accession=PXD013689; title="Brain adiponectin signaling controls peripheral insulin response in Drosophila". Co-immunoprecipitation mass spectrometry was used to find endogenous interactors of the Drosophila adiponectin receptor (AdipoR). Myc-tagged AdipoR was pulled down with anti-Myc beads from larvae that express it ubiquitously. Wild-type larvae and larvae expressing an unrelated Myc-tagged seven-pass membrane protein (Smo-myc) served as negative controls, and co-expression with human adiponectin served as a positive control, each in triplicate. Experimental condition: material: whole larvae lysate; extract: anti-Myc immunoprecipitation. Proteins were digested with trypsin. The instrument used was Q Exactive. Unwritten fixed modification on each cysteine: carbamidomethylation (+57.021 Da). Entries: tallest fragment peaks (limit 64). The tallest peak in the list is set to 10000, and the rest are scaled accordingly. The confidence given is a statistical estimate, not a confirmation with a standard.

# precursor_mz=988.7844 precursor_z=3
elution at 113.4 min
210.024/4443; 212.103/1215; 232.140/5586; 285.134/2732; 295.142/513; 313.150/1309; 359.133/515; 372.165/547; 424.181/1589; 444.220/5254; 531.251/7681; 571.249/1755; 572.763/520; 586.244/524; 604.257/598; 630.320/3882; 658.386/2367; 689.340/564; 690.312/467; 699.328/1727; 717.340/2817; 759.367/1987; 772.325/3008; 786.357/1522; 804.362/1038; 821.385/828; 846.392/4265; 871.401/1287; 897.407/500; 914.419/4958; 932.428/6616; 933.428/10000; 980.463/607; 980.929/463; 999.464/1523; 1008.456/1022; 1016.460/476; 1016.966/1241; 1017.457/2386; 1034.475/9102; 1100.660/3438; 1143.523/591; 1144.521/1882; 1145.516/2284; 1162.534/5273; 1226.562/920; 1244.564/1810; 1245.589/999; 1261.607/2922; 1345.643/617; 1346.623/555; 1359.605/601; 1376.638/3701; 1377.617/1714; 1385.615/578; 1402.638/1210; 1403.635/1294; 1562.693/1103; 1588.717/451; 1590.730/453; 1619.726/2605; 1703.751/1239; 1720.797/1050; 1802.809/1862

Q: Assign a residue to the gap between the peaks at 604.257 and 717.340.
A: Observed 113.083, residue mass 113.084, matched to leucine or isoleucine (L/I).

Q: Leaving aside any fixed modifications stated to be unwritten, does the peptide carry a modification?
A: No.

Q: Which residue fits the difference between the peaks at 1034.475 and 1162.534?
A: The step is 128.059; glutamine (Q) has residue mass 128.059 and matches it.

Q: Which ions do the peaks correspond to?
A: 232.14 (y2 +GR) | 444.22 (y4 +PD) | 531.25 (y5 +S) | 630.32 (y6 +V) | 759.37 (y7 +E) | 846.39 (y8 +S) | 933.43 (y9 +S) | 1034.48 (y10 +T) | 1162.53 (y11 +Q) | 1261.61 (y12 +V) | 1376.64 (y13 +D) | 1562.69 (y14 +W) | 1619.73 (y15 +G) | 1720.80 (y16 +T) | 1016.97 (y19²⁺ +PNT) | 285.13 (b2 +FH) | 372.17 (b3 +S) | 604.26 (b5 +MT) | 717.34 (b6 +L) | 804.36 (b7 +S) | 932.43 (b8 +Q) | 1143.52 (b10 +PN) | 1244.56 (b11 +T) | 1402.64 (b13 +TG) | 1588.72 (b14 +W) | 1703.75 (b15 +D) | 1802.81 (b16 +V) | 1016.46 (b18²⁺ +QT) | 1017.46 (y10-NH3) | 1144.52 (y11-H2O) | 1145.52 (y11-NH3) | 572.76 (y11-H2O²⁺) | 1359.61 (y13-NH3) | 1008.46 (y19-NH3²⁺) | 586.24 (b5-H2O) | 699.33 (b6-H2O) | 786.36 (b7-H2O) | 914.42 (b8-H2O) | 1226.56 (b11-H2O) | 1385.62 (b13-NH3) | 689.34 (a6) | 212.10 (internal-PN) | 295.14 (internal-SQP-H2O) | 313.15 (internal-SQP) | 359.13 (internal-GWD) | 1403.64 (b13 M+1)

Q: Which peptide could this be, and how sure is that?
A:
* FHSMTLSQPNTTGWDVQTSSEVSPDGR	very strong

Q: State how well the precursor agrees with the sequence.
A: The theoretical value, m/z 988.7858, yields a relative error of -1.4 ppm.

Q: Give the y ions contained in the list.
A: y2, y4, y5, y6, y7, y8, y9, y10, y11, y12, y13, y14, y15, y16 and y19.

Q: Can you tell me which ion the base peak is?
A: That's y9 at m/z 933.428, in other words the last 9 residues (SSEVSPDGR), charge 1+.